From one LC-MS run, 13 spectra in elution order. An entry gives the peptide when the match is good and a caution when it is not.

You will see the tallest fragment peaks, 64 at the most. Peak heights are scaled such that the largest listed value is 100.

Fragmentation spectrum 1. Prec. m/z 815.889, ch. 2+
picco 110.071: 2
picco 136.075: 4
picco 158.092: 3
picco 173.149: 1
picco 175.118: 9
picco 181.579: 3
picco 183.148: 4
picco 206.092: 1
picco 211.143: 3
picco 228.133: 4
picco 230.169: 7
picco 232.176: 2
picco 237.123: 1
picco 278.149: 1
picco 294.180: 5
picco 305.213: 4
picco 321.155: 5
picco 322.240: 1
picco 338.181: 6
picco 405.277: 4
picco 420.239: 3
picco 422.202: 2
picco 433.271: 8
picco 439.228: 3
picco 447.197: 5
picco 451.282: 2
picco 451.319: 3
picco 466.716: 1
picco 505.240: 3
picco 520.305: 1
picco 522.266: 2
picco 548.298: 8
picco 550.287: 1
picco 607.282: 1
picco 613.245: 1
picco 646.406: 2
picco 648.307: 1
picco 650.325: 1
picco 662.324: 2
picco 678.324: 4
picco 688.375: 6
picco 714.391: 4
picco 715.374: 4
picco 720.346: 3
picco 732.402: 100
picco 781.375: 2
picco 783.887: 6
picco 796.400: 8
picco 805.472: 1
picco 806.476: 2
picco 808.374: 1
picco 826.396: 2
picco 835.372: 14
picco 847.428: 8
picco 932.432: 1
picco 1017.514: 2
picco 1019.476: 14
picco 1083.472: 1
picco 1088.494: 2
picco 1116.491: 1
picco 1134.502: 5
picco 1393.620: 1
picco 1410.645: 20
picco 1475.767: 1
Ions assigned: y1 +R 175.118, y2 +Y 338.181, y3 +T 439.228, y6 +PLM[Oxidation] 796.400, y9 +GDD 1083.472, b1 +[TMTpro]-Q 433.271, b2 +N[Deamidated] 548.298, b4 +GD 720.346, b5 +D 835.372, b6 +P 932.432, y1-NH3 158.092, y2-NH3 321.155, y3-NH3 422.202, y4-CH4SO 522.266, y6-CH4SO 732.402, y7-CH4SO 847.428, y9-CH4SO 1019.476, y10-CH4SO 1134.502, a1 405.277, a2 520.305, precursor-CH4SO++ 783.887, Imm-Y 136.075, cleaved tag 305.213
Possible sequences:
1) [TMTpro]-QN[Deamidated]GDDPLM[Oxidation]TYR | 0.95
Formula: C62[13C]7H108N16[15N]2O25S

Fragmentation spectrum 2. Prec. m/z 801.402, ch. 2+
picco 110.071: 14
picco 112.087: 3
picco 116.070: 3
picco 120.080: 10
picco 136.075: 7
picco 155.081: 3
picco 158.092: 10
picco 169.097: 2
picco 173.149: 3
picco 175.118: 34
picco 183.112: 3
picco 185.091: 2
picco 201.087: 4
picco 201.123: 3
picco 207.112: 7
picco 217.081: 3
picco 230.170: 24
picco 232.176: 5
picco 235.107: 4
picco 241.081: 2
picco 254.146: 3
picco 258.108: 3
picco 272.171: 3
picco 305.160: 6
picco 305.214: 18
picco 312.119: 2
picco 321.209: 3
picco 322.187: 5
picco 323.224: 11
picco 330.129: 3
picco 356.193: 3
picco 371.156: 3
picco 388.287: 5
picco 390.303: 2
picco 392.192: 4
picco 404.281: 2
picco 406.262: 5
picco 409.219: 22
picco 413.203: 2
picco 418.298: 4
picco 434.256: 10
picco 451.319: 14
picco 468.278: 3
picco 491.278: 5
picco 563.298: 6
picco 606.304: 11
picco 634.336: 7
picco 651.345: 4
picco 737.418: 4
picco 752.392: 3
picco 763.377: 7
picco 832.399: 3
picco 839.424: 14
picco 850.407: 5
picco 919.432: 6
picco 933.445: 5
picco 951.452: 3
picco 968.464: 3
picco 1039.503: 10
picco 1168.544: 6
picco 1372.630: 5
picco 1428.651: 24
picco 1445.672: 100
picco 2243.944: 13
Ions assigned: y1 +R 175.118, y2 +F 322.187, y3 +S 409.219, y5 +LQ[Deamidated] 651.345, y6 +T 752.392, y7 +S 839.424, y8 +E 968.464, y9 +A 1039.503, y10 +E 1168.544, b1 +[TMTpro]-E 434.256, b2 +E 563.298, b3 +A 634.336, b4 +E 763.377, b5 +S 850.407, b6 +T 951.452, y1-NH3 158.092, y2-NH3 305.160, y3-NH3 392.192, b5-H2O 832.399, b6-H2O 933.445, a1 406.262, int. EAE-H2O 312.119, int. EAE 330.129, Imm-R-NH3 112.087, Imm-F 120.080, cleaved tag 305.214
Possible sequences:
1) [TMTpro]-EEAESTLQ[Deamidated]SFR | 0.98
Formula: C62[13C]7H109N15[15N]2O26

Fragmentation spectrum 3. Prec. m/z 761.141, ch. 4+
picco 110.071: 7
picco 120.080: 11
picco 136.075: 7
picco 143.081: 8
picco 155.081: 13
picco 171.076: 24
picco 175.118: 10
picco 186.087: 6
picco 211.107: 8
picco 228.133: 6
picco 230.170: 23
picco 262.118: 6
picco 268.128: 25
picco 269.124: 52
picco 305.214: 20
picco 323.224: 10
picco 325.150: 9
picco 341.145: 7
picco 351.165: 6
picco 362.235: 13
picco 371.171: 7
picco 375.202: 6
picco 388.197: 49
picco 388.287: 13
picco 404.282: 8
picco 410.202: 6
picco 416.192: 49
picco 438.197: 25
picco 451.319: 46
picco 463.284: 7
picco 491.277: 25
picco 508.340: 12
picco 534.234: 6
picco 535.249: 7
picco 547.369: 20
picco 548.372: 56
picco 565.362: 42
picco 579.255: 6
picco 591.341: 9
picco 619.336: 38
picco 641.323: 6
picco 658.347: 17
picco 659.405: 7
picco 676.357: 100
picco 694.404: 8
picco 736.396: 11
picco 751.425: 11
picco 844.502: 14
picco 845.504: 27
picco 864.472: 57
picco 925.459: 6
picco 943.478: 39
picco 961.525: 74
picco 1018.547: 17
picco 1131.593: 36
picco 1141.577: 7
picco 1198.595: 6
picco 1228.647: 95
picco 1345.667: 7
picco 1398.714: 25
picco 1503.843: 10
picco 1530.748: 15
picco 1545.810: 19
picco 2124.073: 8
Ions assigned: y1 +K[TMTpro] 451.319, y2 +G 508.340, y3 +G 565.362, y4 +E 694.404, y5 +G 751.425, y6 +P[Oxidation] 864.472, y7 +P 961.525, y8 +G 1018.547, y9 +P[Oxidation] 1131.593, y10 +P 1228.647, y12 +P[Oxidation]G 1398.714, b1 +[TMTpro]-G 362.235, b2 +E 491.277, b3 +Q 619.336, b4 +G 676.357, b7 +PP[Oxidation]G 943.478, b9 +PT 1141.577, b10 +G 1198.595, b11 +F 1345.667, b13 +QG 1530.748, b4-H2O 658.347, a2 463.284, a3 591.341, int. P[Oxidation]G-CO 143.081, int. GP 155.081, int. P[Oxidation]G 171.076, int. QG 186.087, int. PP[Oxidation] 211.107, int. GPP[Oxidation] 268.128, int. GPP[Oxidation]G 325.150, int. P[Oxidation]GPP[Oxidation]G 438.197, int. P[Oxidation]GPP[Oxidation]GP 535.249, Imm-F 120.080, cleaved tag 305.214
Possible sequences:
1) [TMTpro]-GEQGPP[Oxidation]GPTGFQGLP[Oxidation]GPP[Oxidation]GPP[Oxidation]GEGGK[TMTpro] | 0.70

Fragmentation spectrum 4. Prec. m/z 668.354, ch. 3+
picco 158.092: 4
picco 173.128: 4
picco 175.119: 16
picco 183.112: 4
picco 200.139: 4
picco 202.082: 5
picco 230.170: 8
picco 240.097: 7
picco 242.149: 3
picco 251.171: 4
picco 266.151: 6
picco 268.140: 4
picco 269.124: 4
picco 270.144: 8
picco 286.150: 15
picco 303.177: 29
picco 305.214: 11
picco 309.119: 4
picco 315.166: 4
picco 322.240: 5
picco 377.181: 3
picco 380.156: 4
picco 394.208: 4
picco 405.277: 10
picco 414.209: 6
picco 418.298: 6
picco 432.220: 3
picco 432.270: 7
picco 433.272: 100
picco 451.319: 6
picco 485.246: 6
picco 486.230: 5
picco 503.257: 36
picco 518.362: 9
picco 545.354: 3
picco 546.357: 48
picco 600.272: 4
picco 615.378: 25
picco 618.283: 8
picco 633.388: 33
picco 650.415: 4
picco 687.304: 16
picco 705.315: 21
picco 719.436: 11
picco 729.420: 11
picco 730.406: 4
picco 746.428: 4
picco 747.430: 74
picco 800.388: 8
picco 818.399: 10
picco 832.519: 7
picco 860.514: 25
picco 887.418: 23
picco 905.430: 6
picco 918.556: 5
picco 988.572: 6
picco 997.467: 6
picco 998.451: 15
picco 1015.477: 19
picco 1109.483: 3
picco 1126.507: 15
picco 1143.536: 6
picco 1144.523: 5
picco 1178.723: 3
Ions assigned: y1 +R 175.119, y2 +Q 303.177, y3 +E 432.220, y4 +A 503.257, y5 +D 618.283, y6 +S 705.315, y7 +I 818.399, y8 +S[Dehydrated] 887.418, y9 +Q 1015.477, y10 +Q 1143.536, b1 +[TMTpro]-Q 433.272, b2 +I 546.357, b3 +S 633.388, b4 +N 747.430, b5 +L 860.514, b6 +Q 988.572, y1-NH3 158.092, y2-NH3 286.150, y3-H2O 414.209, y4-H2O 485.246, y4-NH3 486.230, y5-H2O 600.272, y6-H2O 687.304, y7-H2O 800.388, y9-H2O 997.467, y9-NH3 998.451, y10-NH3 1126.507, b3-H2O 615.378, b4-H2O 729.420, b4-NH3 730.406, a1 405.277, a2 518.362, a4 719.436, a5 832.519, int. S[Dehydrated]I 183.112, int. SN 202.082, int. LQ 242.149, int. S[Dehydrated]IS 270.144, int. ISN 315.166, cleaved tag 305.214
Possible sequences:
1) [TMTpro]-QISNLQQS[Dehydrated]ISDAEQR | 0.80
2) [TMTpro]-QISNLQQSIS[Dehydrated]DAEQR | 0.05
The doubt is over which residue is modified.

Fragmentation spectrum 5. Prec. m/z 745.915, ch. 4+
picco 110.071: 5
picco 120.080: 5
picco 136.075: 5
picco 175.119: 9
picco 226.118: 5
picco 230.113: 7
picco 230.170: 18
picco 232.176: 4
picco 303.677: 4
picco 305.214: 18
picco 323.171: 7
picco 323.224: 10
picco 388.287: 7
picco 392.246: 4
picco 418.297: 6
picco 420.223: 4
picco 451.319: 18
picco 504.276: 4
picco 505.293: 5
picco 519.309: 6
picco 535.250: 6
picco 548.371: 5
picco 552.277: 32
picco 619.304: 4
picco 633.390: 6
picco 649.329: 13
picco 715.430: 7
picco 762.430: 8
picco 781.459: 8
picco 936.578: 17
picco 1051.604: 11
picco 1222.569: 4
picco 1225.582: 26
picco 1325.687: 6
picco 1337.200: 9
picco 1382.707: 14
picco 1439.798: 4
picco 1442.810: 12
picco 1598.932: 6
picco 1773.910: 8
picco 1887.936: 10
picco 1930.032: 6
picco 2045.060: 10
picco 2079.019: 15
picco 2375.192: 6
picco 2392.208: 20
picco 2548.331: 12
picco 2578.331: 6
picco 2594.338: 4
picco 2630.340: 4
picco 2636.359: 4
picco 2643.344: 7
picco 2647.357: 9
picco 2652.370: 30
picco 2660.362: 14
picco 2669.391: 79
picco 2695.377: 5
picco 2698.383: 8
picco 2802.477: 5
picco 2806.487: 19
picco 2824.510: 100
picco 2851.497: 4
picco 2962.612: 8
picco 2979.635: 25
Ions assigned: y1 +K[TMTpro] 451.319, y5 936.578, y6 +D 1051.604, y8 +K[TMTpro]D 1598.932, b1 +[TMTpro]-S 392.246, b3 +IQ 633.390, b4 +E 762.430, b9 1382.707, b11 +K[TMTpro]D 1930.032, b12 +D 2045.060, cleaved tag 305.214
Possible sequences:
1) [TMTpro]-SIQEIQELDK[TMTpro]DDESLRK[TMTpro], carrying a sodium ion in place of a proton (+21.982 Da) at an undetermined site | 0.40

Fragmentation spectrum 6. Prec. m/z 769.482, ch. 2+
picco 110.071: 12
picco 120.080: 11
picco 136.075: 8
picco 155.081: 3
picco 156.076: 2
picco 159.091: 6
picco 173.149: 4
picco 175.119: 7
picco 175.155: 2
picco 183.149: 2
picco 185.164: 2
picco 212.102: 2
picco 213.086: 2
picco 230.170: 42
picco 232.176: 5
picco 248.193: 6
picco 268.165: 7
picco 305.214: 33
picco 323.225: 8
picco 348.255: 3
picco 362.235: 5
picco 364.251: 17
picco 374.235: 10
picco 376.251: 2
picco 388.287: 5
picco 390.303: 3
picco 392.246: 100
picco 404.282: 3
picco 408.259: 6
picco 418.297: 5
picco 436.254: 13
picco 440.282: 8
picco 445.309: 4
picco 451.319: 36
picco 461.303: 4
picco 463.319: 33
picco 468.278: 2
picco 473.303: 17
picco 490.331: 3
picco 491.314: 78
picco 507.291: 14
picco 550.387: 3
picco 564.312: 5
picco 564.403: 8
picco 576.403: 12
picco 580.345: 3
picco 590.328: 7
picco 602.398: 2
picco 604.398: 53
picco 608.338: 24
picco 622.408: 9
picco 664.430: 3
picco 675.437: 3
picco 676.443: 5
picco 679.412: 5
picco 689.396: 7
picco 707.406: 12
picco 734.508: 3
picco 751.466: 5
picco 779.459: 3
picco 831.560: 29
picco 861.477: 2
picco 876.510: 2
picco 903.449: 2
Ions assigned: y1 +K[TMTpro] 451.319, y2 +L 564.403, y4 +GL 734.508, y5 +P 831.560, b1 +[TMTpro]-M 436.254, b2 +A 507.291, b3 +T 608.338, b4 +V 707.406, b6 +PG 861.477, b3-H2O 590.328, b4-H2O 689.396, a1 408.259, a3 580.345, a4 679.412, int. PGL 268.165, cleaved tag 305.214
Possible sequences:
1) [TMTpro]-MATVPGLLK[TMTpro] | 0.99
Formula: C58[13C]14H126N12[15N]4O17S

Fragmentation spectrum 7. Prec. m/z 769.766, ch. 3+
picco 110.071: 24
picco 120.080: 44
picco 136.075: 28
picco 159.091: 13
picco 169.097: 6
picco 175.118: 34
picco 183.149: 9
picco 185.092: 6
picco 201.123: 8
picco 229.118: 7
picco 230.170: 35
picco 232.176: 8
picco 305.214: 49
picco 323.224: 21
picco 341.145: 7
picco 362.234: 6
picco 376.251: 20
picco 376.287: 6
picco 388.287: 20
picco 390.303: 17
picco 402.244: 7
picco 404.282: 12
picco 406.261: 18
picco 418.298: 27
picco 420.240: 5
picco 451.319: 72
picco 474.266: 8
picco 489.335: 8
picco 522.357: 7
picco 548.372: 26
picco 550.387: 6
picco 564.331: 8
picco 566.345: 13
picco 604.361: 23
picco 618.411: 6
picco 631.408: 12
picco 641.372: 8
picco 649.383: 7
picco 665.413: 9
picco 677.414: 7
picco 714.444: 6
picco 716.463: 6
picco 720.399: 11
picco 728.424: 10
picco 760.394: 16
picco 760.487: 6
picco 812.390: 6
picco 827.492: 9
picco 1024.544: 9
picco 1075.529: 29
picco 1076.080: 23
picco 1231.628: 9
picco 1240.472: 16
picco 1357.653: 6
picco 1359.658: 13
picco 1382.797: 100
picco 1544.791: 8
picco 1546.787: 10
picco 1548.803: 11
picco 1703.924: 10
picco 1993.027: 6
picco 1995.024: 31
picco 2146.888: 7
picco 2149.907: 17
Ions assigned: no ion series assigned
Possible sequences: no peptide assigned

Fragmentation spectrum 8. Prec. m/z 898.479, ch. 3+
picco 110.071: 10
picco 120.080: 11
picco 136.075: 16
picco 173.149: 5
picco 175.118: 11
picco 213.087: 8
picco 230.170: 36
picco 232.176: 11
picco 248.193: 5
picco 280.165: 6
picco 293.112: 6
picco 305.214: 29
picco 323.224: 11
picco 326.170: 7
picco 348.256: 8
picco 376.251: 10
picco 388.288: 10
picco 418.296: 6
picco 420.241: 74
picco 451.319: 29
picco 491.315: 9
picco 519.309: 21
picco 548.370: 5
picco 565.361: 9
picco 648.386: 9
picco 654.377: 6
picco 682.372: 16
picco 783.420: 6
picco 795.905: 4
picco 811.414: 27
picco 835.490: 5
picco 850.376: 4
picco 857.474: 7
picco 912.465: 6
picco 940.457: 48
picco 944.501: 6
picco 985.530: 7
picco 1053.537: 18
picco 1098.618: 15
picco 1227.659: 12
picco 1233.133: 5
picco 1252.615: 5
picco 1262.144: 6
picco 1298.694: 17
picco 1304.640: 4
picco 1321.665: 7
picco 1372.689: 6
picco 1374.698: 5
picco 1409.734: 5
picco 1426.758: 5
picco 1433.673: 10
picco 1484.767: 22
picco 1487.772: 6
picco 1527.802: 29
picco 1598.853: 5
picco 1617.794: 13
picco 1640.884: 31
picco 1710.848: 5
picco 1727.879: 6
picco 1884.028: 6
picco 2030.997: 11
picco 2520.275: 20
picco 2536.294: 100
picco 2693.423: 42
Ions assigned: y1 +K[TMTpro] 451.319, y2 +N 565.361, y5 +GNV 835.490, y8 +E[Cation:Na]IQ 1227.659, y9 +A 1298.694, y10 +Q 1426.758, y11 +T 1527.802, y12 +L 1640.884, b1 +[TMTpro]-D 420.241, b2 +V 519.309, b3 +Y 682.372, b4 +E 811.414, b5 +E 940.457, b6 +L 1053.537, b11 1617.794, y10-NH3 1409.734, a2 491.315, a3 654.377, a4 783.420, a5 912.465, precursor 2693.423, int. YE 293.112, Imm-Y 136.075, cleaved tag 305.214
Possible sequences:
1) [TMTpro]-DVYEELLTQAEIQGNVNK[TMTpro] plus a sodium ion in place of a proton (+21.982 Da), site not determined | 0.90

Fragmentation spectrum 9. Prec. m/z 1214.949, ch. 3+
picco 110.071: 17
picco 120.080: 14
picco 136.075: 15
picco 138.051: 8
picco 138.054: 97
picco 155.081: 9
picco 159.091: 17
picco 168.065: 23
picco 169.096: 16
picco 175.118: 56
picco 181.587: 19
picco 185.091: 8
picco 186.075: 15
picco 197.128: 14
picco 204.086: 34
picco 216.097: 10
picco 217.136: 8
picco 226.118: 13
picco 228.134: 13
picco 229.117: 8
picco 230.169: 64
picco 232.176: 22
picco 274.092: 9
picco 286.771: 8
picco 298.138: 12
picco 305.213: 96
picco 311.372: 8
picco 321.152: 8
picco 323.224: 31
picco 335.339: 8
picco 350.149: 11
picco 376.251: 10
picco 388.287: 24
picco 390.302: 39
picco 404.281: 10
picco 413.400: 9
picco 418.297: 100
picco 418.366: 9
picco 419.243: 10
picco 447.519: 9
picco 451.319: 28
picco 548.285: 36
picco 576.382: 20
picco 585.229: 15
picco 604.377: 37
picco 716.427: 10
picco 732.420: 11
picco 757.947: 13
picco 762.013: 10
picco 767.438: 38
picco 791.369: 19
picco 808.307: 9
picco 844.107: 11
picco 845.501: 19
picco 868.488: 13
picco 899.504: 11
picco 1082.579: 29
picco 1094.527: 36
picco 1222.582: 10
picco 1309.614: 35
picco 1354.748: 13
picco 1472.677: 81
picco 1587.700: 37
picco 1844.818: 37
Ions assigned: y1 +R 175.118, y3 +MI 419.243, y4 +E 548.285, y6 +NE 791.369, y9 +GFV 1094.527, y10 +Q 1222.582, y11 +S 1309.614, y12 +Y 1472.677, y13 +D 1587.700, y15 +AW 1844.818, b1 +[TMTpro]-L 418.297, b2 +W 604.377, b3 +Y 767.438, b4 +T 868.488, b6 +VD 1082.579, b7++ +K[TMTpro] 757.947, b10++ +APD 899.504, a1 390.302, a2 576.382, int. AP 169.096, int. SQ 216.097, int. WY 350.149, int. PDAWD 585.229, int. DK[TMTpro]AP 716.427, Imm-F 120.080, Imm-Y 136.075, Imm-W 159.091, cleaved tag 305.213
Possible sequences:
1) [TMTpro]-LWYTVDK[TMTpro]APDAWDYSQGFVNEEMIR picked at isotope +1 | 0.99
Formula: C155[13C]14H247N35[15N]4O48S

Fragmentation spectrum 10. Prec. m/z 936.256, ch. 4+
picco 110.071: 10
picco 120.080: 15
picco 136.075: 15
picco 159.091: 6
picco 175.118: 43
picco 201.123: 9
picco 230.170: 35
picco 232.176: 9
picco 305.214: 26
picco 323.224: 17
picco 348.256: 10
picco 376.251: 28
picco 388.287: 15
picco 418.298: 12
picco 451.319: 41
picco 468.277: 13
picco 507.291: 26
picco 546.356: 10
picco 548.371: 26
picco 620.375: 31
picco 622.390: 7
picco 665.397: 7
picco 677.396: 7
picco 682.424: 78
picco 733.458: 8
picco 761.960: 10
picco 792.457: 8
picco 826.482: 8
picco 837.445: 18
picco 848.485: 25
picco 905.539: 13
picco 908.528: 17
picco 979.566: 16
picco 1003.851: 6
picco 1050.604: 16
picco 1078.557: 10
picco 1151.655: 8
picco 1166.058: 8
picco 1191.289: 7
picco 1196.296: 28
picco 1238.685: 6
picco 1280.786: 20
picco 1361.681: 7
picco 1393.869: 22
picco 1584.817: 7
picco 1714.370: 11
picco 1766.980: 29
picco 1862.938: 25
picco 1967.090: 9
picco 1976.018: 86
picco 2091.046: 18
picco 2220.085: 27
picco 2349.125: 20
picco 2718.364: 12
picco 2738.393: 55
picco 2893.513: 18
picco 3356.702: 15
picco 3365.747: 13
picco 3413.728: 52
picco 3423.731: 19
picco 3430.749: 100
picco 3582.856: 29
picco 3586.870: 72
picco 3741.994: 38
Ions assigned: y1 +R 175.118, y6 682.424, y18 1862.938, y19 +I 1976.018, y20 +D 2091.046, y21 +E 2220.085, y22 +E 2349.125, y25+++ +DK[TMTpro]L 1003.851, b1 +[TMTpro]-A 376.251, b2 +M 507.291, b3 +I 620.375, b4 +I 733.458, b5 +D 848.485, b6 +K[TMTpro] 1280.786, b7 +L 1393.869, b8++ +E 761.960, b9++ +E 826.482, b10 +D 1766.980, b12 +IS 1967.090, y6-NH3 665.397, y8-NH3 908.528, y9-NH3 979.566, y10-NH3 1050.604, y11-NH3 1151.655, y12-NH3 1238.685, y15-NH3 1584.817, y22-H2O++ 1166.058, a1 348.256, precursor 3741.994, int. IS 201.123, cleaved tag 305.214
Possible sequences:
1) [TMTpro]-AMIIDK[TMTpro]LEEDISSSMTNSTAASRPPVTLR | 0.99
Formula: C147[13C]14H275N39[15N]4O53S2

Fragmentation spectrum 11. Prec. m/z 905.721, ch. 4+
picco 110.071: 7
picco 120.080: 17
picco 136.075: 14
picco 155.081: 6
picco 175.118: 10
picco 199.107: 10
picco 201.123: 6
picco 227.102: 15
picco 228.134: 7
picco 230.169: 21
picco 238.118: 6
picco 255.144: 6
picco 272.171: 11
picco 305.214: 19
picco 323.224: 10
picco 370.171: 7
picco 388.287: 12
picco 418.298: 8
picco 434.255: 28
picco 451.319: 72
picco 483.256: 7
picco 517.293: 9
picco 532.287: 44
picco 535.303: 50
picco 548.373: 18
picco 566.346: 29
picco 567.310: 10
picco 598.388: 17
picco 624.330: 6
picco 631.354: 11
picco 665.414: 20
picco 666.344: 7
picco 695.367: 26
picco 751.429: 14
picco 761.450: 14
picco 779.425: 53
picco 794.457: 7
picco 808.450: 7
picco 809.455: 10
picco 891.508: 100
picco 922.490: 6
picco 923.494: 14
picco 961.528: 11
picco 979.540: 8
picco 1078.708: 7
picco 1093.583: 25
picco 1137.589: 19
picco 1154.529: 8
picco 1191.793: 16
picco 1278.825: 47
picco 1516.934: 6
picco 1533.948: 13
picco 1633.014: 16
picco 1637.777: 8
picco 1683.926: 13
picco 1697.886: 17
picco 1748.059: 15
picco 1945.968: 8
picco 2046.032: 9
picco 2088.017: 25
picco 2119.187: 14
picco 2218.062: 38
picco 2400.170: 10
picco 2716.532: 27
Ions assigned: y1 +K[TMTpro] 451.319, y2 +D 566.346, y3 +V 665.414, y4 +E 794.457, y5 +P 891.508, y14 1945.968, b1 +[TMTpro]-E 434.255, b2 +T 535.303, b4 +PF 779.425, b6 +LS 979.540, b7 +N 1093.583, b16 2088.017, b2-H2O 517.293, b6-H2O 961.528, b19-NH3 2400.170, a4 751.429, int. PG 155.081, int. TP 199.107, int. LS 201.123, int. PE 227.102, int. NL 228.134, int. NPGT 370.171, int. PGTNL 483.256, Imm-F 120.080, cleaved tag 305.214
Possible sequences:
1) [TMTpro]-ETPFLSNPGTNLVFEDEISALQPEVDK[TMTpro], carrying a sodium ion in place of a proton (+21.982 Da) at an undetermined site | 0.40

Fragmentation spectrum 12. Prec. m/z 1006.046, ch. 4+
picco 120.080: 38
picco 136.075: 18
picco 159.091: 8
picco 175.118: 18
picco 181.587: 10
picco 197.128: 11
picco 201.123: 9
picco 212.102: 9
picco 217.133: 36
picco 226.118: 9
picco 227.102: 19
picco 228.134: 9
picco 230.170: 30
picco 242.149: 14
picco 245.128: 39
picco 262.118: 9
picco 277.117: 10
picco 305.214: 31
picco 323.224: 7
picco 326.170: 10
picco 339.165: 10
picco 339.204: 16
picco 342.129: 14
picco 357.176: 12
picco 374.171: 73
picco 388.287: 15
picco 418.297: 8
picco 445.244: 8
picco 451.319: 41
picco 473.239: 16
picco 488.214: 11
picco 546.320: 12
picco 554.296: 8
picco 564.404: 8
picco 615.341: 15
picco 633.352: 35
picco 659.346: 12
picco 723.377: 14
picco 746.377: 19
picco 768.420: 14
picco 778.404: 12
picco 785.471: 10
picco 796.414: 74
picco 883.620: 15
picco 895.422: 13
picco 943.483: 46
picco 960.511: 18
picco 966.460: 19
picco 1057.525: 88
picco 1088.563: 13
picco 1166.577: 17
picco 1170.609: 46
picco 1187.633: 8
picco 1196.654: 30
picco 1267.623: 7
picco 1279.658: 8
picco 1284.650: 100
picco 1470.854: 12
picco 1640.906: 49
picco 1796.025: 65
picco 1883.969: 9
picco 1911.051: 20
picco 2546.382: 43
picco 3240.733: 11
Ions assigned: y1 +K[TMTpro] 451.319, y2 +K[TMTpro] 883.620, y7 1470.854, y8++ +V 785.471, y10 +PE 1796.025, y11 +D 1911.051, b3 +[TMTpro]-PGS 546.320, b4 +S 633.352, b5 +Y 796.414, b6 +F 943.483, b7 +N 1057.525, b8 +L 1170.609, b9 +N 1284.650, b4-H2O 615.341, b5-H2O 778.404, b9-NH3 1267.623, a5 768.420, int. VT 201.123, int. NP 212.102, int. PF-CO 217.133, int. PE 227.102, int. NL 228.134, int. LQ 242.149, int. PF 245.128, int. FN 262.118, int. FE 277.117, int. IDP 326.170, int. DPE 342.129, int. QID 357.176, int. PFE 374.171, int. PFEV 473.239, int. NPFE 488.214, Imm-F 120.080, Imm-Y 136.075, cleaved tag 305.214
Possible sequences:
1) [TMTpro]-PGSSYFNLNPFEVLQIDPEVTDEEIK[TMTpro]K[TMTpro] | 0.99
Formula: C165[13C]21H289N35[15N]6O56

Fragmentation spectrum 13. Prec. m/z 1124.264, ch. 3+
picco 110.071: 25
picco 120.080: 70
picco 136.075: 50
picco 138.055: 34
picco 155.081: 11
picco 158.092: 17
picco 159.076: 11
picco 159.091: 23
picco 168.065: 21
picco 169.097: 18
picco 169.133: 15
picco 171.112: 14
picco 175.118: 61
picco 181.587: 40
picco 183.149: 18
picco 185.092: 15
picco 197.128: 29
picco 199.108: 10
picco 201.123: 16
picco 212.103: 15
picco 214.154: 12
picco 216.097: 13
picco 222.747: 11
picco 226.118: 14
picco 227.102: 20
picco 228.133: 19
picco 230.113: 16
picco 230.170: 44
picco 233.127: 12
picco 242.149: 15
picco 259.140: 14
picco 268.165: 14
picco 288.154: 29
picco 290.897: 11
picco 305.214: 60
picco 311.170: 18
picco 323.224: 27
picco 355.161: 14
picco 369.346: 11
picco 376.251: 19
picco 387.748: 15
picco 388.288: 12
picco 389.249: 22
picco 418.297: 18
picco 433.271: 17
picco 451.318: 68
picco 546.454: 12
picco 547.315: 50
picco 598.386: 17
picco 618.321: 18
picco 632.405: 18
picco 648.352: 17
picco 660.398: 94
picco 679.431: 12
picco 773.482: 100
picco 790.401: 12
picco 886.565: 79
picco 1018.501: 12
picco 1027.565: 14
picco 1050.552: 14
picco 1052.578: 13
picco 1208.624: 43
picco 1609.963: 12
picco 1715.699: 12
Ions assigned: y1 +R 175.118, y3 +IT 389.249, y6 +GGD 618.321, y8 +AT 790.401, y10 +FL 1050.552, y12 +SA 1208.624, b1 +[TMTpro]-A 376.251, b2 +G 433.271, b3 +N 547.315, b4 +I 660.398, b5 +L 773.482, b6 +L 886.565, y1-NH3 158.092, y2-NH3 259.140, a4 632.405, int. ATG-H2O 212.103, int. TGG 216.097, int. ATG 230.113, Imm-F 120.080, cleaved tag 305.214
Possible sequences:
1) [TMTpro]-AGNILLGEDGSVQIADFGVSAFLATGGDITR picked at isotope +2 | 0.90
Formula: C142[13C]7H239N37[15N]2O49

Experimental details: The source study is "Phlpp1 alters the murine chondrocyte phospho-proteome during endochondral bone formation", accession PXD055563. Sample origin: Mus musculus. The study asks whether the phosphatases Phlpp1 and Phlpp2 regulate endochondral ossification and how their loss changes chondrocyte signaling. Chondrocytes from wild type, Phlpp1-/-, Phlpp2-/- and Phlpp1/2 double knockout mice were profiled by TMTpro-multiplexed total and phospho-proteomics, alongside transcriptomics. Recorded for this sample: material: chondrocytes; extract: total protein (unenriched); fraction: 10. The peptides come from proteins digested with trypsin. Note that the instrument was Orbitrap Fusion Lumos.